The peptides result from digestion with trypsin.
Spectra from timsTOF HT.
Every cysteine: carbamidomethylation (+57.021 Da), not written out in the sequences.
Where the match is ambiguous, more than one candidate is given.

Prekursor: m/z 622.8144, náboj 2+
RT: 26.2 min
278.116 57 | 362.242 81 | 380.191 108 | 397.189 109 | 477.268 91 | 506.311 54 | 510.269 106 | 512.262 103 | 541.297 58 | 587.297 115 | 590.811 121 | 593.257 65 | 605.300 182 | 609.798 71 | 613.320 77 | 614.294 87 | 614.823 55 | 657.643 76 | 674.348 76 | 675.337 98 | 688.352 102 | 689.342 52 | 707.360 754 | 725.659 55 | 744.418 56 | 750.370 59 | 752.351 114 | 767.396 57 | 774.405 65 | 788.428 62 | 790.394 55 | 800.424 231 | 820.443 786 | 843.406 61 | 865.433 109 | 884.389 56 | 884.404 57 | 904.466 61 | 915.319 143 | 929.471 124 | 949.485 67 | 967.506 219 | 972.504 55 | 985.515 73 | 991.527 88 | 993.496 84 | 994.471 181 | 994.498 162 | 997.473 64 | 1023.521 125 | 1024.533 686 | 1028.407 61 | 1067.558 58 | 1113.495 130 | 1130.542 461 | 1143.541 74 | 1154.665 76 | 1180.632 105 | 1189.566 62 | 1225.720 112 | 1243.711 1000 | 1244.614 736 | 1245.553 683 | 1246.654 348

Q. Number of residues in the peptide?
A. 11 residues long.

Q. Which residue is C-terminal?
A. Residue: lysine (K).

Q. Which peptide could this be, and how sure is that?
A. GYGFITEDKSK
Confidence: high

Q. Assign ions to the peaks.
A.
| m/z | ion |
|---|---|
| 278.12 | b3 |
| 362.24 | y3 |
| 477.27 | y4 |
| 614.29 | prec-NH3²⁺ |
| 689.34 | y6-H2O |
| 707.36 | y6 |
| 820.44 | y7 |
| 967.51 | y8 |
| 1024.53 | y9 |
| 1244.61 | prec |

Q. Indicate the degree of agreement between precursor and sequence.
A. The computed m/z is 622.8115; the error is therefore +4.6 ppm.

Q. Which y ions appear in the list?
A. y3, y4, y6, y7, y8 and y9.

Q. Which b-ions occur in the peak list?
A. b3.

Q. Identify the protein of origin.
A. Cold shock domain-containing protein (D1631_13720, A0A3M7THD4), residues 94 to 104.